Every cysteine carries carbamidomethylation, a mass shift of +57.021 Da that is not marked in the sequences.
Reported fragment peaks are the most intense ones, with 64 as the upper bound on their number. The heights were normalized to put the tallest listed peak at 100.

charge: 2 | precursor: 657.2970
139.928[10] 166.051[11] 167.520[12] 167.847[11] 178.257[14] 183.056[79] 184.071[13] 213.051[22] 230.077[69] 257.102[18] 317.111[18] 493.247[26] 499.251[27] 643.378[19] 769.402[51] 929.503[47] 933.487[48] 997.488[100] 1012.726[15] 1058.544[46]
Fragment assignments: 493.247 y4 | 769.402 y6 +YL | 997.488 y8 +PM | 499.251 y8++ | 230.077 b2 +ND | 317.111 b3 +S | 933.487 y8-CH4SO | 213.051 b2-NH3
Candidates:
1. NDSPMYLAM[Oxidation]QK, probable
Formula: C55H88N14O19S2
Precursor mass error: +0.2 ppm
Bond coverage: 4 of 10
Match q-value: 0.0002
Protein's organism: Trichoplusia ni
Precursor neutral mass: 1312.579 Da
Residues the ladder does not order: N1-D2, P4-M5, Y6-L7, A8-K11

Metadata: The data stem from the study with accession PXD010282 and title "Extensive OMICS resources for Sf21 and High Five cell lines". Organisms in this study: Spodoptera frugiperda and Trichoplusia ni. Conditions of this sample: strain: High Five; material: cells; extract: tryptic peptides, high pH reversed-phase prefractionated; method: MaxQuant Andromeda peak list, HCD FTMS. Proteolysis: trypsin. Note that fragments of known charge are reported as if singly charged.